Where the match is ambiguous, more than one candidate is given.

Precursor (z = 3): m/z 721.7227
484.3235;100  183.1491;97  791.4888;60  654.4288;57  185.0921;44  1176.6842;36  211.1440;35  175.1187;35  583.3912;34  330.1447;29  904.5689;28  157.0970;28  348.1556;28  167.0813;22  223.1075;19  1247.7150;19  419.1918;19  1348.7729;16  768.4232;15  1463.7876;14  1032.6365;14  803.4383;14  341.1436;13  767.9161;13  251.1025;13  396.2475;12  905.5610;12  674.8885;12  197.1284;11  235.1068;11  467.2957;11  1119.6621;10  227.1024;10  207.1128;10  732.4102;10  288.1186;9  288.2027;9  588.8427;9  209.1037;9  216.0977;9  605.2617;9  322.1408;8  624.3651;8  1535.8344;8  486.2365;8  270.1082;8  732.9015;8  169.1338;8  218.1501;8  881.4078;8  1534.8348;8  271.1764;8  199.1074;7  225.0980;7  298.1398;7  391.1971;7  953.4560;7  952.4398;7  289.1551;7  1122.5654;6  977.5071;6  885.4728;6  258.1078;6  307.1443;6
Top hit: PLPSYAADTAGSQLHAVPVLR (secure)
Modified residues: none
Elemental formula: C97H155N27O29
Share of listed intensity explained: 86%
Backbone bonds with an ion: 16 of 20
Source protein: Collagen alpha-1(VII) chain (COL7A1, Q02388)
Protein positions: 2815-2835
Protein's organism: Homo sapiens
Observed mass: 2162.146 Da
Annotation: 157.0970 is internal PS-CO; 167.0813 is internal PS-H2O; 169.1338 is internal VP-CO; 175.1187 is y1; 183.1491 is a2; 185.0921 is internal PS; 197.1284 is internal VP; 207.1128 is internal YA-CO; 209.1037 is internal HA; 211.1440 is b2; 216.0977 is internal SQ; 223.1075 is internal SY-CO; 235.1068 is internal YA; 251.1025 is internal SY; 258.1078 is internal AAD; 270.1082 is internal ADT-H2O; 271.1764 is y2-NH3; 288.1186 is internal ADT; 288.2027 is y2; 322.1408 is internal SYA; 330.1447 is internal PSY-H2O; 348.1556 is internal PSY; 396.2475 is y7++; 419.1918 is internal PSYA; 467.2957 is y4-NH3; 484.3235 is y4; 583.3912 is y5; 588.8427 is y11++; 624.3651 is y12++; 654.4288 is y6; 674.8885 is y13++; 767.9161 is y15++; 768.4232 is y15++ 13C; 791.4888 is y7; 803.4383 is y16++; 904.5689 is y8; 1032.6365 is y9; 1119.6621 is y10; 1176.6842 is y11; 1247.7150 is y12; 1348.7729 is y13; 1463.7876 is y14; 1534.8348 is y15; 1535.8344 is y15 13C

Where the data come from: Organism of origin: Homo sapiens. Experimental condition: health: Merkel cell carcinoma; material: extracellular vesicles (exosomes) from cell culture; strain: MCC13. Digestion enzyme: trypsin. Spectra were acquired by HCD fragmentation.